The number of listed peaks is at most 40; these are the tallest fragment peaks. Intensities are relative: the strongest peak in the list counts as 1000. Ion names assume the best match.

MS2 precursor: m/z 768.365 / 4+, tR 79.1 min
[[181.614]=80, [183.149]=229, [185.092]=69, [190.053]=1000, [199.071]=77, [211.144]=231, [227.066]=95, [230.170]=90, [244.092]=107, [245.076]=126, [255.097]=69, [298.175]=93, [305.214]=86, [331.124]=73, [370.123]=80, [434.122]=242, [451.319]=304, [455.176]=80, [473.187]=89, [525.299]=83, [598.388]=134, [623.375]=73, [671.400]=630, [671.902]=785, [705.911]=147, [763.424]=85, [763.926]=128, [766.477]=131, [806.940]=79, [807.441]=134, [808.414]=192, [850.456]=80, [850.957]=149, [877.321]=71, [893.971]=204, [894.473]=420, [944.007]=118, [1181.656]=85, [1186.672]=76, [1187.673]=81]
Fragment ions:
- 183.149: int PL-CO
- 185.092: int SP
- 190.053: b1
- 211.144: int PL
- 227.066: int ED-H2O
- 244.092: int DQ
- 245.076: int ED
- 255.097: b2-CH4SO
- 298.175: int SPL
- 305.214: tag ion
- 331.124: int DQS
- 370.123: b3-CH4SO
- 434.122: b3
- 451.319: y1
- 473.187: int EDLD
- 598.388: y2
- 671.400: y9^2
- 671.902: y9^2 M+1
- 705.911: y10-H3PO4^2
- 763.424: y11-H3PO4^2
- 763.926: y11-H3PO4^2 M+1
- 766.477: y4
- 806.940: y12-H3PO4^2
- 807.441: y12-H3PO4^2 M+1
- 850.456: y13-H3PO4^2
- 850.957: y13-H3PO4^2 M+1
- 877.321: b7
- 893.971: y14-H3PO4^2
- 894.473: y14-H3PO4^2 M+1
Likeliest peptide: (ac)-M(ox)EDLDQSPLVSSSDS(ph)PPRPQPAFK(tmtpro), 99%
PTMs: acetylation on the N-terminus, oxidation on M1, phosphorylation on S15 and a TMTpro tag on K24; Elemental formula: C123[13C]7H206N31[15N]2O48PS; Intensity explained: 85%; Cleavages seen: 7 of 23; From protein: Reticulon-4 (RTN4, Q9NQC3); Protein positions: 1-24

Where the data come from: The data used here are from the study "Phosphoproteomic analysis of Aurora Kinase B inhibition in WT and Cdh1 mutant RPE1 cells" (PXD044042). The sample was taken from Homo sapiens. Conditions of this sample: strain: RPE1; material: cells; tmt mix: wild type and Cdh1 mutant, barasertib and untreated. Proteins were cut into peptides with trypsin. Tandem mass spectra were obtained on Orbitrap Eclipse by means of HCD fragmentation.